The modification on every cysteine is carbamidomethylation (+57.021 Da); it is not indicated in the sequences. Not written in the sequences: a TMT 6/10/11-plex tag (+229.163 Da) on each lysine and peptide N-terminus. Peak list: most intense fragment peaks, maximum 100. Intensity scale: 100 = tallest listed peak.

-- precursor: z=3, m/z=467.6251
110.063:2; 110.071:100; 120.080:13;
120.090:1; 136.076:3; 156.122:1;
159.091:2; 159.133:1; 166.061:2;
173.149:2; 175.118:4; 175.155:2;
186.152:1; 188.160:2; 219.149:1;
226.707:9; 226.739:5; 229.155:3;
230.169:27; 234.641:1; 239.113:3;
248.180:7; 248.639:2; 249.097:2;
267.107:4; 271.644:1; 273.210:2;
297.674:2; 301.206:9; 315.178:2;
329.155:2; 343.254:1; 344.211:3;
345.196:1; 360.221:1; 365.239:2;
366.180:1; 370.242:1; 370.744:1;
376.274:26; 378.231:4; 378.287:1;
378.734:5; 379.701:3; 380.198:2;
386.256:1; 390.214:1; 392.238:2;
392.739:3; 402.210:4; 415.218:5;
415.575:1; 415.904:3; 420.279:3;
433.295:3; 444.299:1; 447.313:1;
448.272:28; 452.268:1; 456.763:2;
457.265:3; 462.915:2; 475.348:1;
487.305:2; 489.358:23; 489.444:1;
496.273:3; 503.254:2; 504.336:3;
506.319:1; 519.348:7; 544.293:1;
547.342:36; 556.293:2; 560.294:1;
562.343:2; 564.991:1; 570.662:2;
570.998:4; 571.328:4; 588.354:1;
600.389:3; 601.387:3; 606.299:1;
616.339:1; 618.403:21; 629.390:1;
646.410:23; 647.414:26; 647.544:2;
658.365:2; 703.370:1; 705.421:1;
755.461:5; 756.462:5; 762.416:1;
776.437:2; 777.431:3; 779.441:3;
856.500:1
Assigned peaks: y1+ = 376.274; y2+ = 489.358; y3+ = 618.403; y4+ = 755.461; y4++ = 378.231; b1+ = 301.206; b2+ = 448.272; b3+ = 547.342; b4+ = 646.410; b5++ = 392.238; b6++ = 456.763; y3-H2O+ = 600.389; a1+ = 273.210; a2+ = 420.279; a3+ = 519.348; int. HE-CO = 239.113; int. HE-H2O = 249.097; int. HE = 267.107; int. VHE = 366.180; int. HEL = 380.198; imm. H = 110.071; imm. F = 120.080; tag ion = 230.169
Putative peptide: AFVVHELK
Reliability: confident
Could also be: none in contention
Modified residues: only the fixed ones | Elemental formula: C61[13C]8H111N13[15N]2O15 | Monoisotopic mass: 1399.8593 Da | Precursor mass error: -4.2 ppm | Cleavages seen: 7 of 7 | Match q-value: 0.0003 | Order taken from the database: none

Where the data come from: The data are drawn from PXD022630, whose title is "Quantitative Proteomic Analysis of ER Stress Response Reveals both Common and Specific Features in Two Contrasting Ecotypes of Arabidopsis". Sample from Arabidopsis thaliana. Recorded for this sample: material: whole seedlings. Protease for the digest: trypsin. Instrument: Q Exactive; fragmentation: HCD.